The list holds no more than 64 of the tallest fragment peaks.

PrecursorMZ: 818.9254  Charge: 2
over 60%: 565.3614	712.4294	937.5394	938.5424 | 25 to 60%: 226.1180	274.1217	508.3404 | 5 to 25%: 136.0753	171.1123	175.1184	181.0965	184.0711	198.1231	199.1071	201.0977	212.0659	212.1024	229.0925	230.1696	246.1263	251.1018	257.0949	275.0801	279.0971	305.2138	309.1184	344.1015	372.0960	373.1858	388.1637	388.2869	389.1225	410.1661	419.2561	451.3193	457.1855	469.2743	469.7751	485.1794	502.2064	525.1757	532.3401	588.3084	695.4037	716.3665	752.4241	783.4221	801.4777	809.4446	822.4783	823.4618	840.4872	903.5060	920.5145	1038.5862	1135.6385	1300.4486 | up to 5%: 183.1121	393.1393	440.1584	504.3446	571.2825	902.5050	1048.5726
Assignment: LC[Carbamidomethyl]NNPTPQFGGK[TMTpro] (0.99)
Mods: carbamidomethylation on C2 and a TMTpro tag on K12
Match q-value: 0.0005
Source protein: Thrombospondin-1 (Thbs1, P35441)
Identified fragments:
| m/z | ion |
|---|---|
| 712.4294 | y4 |
| 565.3614 | y3 |
| 938.5424 | y6 13C |
| 937.5394 | y6 |
| 274.1217 | b2 |
| 226.1180 | internal-PQ |
| 508.3404 | y2 |
| 1135.6385 | y8 |
| 451.3193 | y1 |
| 389.1225 | internal-C[Carbamidomethyl]NN |
| 823.4618 | y5-NH3 |
| 275.0801 | internal-C[Carbamidomethyl]N |
| 840.4872 | y5 |
| 502.2064 | b4 |
| 485.1794 | b4-NH3 |
| 469.7751 | y6²⁺ 13C |
| 920.5145 | y6-NH3 |
| 1038.5862 | y7 |
| 469.2743 | y6²⁺ |
| 305.2138 | tag ion |
| 229.0925 | internal-NN |
| 171.1123 | internal-PT-CO |
| 246.1263 | a2 |
| 695.4037 | y4-NH3 |
| 199.1071 | internal-PT |
| 373.1858 | internal-PQF |
| 198.1231 | internal-PQ-CO |
| 388.1637 | b3 |
| 181.0965 | internal-PT-H2O |
| 212.1024 | internal-NP |
| 201.0977 | internal-NN-CO |
| 571.2825 | internal-PTPQF |

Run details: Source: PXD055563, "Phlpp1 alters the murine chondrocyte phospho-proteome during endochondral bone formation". The sample derives from Mus musculus. Recorded for this sample: material: chondrocytes; extract: total protein (unenriched); fraction: 12. Proteolysis was carried out with trypsin. The instrument used was Orbitrap Fusion Lumos.